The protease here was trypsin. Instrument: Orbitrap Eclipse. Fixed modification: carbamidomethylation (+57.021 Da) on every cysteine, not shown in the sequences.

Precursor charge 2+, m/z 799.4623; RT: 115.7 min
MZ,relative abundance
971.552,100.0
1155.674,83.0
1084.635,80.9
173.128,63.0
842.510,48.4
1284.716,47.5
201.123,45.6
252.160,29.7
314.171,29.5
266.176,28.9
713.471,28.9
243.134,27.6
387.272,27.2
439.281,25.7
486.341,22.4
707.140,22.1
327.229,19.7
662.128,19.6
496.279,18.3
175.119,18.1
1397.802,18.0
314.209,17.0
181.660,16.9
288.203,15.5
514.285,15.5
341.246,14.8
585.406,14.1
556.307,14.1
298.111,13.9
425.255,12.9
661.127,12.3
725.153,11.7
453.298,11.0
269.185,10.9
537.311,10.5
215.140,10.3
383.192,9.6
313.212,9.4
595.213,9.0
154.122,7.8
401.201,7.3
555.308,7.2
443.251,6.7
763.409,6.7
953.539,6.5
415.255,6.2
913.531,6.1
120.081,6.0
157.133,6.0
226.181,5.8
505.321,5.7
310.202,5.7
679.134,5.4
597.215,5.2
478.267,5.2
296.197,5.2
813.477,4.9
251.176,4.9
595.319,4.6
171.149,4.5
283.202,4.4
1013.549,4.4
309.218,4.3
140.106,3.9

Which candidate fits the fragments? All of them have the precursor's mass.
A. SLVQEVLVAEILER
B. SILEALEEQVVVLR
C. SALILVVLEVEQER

Best fit: B
Ion types: b and y; matched: 3 for A, 16 for B and 1 for C.

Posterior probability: 0.99
Fragment ions:
m/z 173.128: a2
m/z 175.119: y1
m/z 201.123: b2
m/z 215.140: LE-28 internal
m/z 243.134: LE internal
m/z 288.203: y2
m/z 296.197: b3-18
m/z 314.171: LEA internal
m/z 314.209: b3
m/z 387.272: y3
m/z 415.255: a4
m/z 443.251: b4
m/z 486.341: y4
m/z 496.279: b5-18
m/z 514.285: b5
m/z 585.406: y5
m/z 713.471: y6
m/z 842.510: y7
m/z 953.539: y8-18
m/z 971.552: y8
m/z 1084.635: y9
m/z 1155.674: y10
m/z 1284.716: y11
m/z 1397.802: y12